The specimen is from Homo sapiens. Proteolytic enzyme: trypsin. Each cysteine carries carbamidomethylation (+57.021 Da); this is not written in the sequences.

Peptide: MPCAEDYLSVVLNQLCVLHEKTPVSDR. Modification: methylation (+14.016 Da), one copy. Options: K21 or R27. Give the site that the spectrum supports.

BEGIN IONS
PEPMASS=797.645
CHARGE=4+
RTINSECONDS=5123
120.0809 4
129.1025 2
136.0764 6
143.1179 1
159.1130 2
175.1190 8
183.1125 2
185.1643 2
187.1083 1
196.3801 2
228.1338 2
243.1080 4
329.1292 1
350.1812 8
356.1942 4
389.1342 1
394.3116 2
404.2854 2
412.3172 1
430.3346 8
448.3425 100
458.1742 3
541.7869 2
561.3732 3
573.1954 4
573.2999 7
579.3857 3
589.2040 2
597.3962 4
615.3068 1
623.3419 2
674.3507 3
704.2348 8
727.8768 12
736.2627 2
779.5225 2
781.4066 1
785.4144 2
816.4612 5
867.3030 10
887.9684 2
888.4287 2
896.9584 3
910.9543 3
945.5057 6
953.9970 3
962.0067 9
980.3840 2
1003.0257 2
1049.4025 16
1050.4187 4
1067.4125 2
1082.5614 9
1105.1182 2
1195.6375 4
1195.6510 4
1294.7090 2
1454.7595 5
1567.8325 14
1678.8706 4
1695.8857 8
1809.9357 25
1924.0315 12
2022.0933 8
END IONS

The modification is assigned to K21: MPCAEDYLSVVLNQLCVLHEK[+14.0157]TPVSDR. K21 fits y1 at 175.1190, y5 at 573.2999 and y6 at 674.3507; the alternative, R27, fails to.

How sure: 85%
Marked peaks:
136.0764 Y immonium
159.1130 internal SV-CO
175.1190 y1
187.1083 internal SV
228.1338 internal LN
243.1080 internal NQ
329.1292 internal PCA
356.1942 internal LNQ
389.1342 b3
458.1742 internal PCAE
541.7869 y9²⁺
573.1954 internal PCAED
573.2999 y5
589.2040 b5
674.3507 y6
704.2348 b6
727.8768 y12²⁺
736.2627 internal PCAEDY
816.4612 y7
867.3030 b7
896.9584 y15-NH3²⁺
945.5057 y8
962.0067 y16²⁺
980.3840 b8
1003.0257 y17-NH3²⁺
1049.4025 b9-H2O
1067.4125 b9
1082.5614 y9
1195.6375 y10
1294.7090 y11
1454.7595 y12
1567.8325 y13
1678.8706 y14-NH3
1695.8857 y14
1809.9357 y15
2022.0933 y17